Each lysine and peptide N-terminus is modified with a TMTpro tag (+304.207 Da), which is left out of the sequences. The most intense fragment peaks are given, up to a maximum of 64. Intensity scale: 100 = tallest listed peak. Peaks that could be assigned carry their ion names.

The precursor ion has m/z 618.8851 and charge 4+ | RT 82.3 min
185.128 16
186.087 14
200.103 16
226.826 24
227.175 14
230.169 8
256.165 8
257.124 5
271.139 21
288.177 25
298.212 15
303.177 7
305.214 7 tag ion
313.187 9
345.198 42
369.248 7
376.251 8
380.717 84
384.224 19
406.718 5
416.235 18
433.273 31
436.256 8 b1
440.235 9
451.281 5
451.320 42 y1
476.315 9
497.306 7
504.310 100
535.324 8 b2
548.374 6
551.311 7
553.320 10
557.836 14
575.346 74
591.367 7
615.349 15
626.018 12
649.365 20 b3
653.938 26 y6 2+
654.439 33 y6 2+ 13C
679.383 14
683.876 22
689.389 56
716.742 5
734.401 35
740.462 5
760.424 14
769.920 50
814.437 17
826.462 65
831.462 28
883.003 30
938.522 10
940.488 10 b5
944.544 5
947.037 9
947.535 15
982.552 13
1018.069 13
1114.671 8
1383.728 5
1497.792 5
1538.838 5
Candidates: {"MVNYQLIPVNLKK": "very likely, 90%"}
Calculated monoisotopic mass: 2471.5120 Da
Cleavages seen: 6 of 12
Probably co-isolated: AGAANAALLAAQILATHDKELHQR/5 at m/z 619.16, with y2 303.177, b2 433.273, y3 440.235, b3 504.310, y4 553.320, b4 575.346, b5 689.389, b6 760.424, b7 831.462, b8 944.544, y6 1114.671, y10 1538.838

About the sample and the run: Peptides were produced with trypsin as the protease. Analysis was carried out on Orbitrap Fusion Lumos.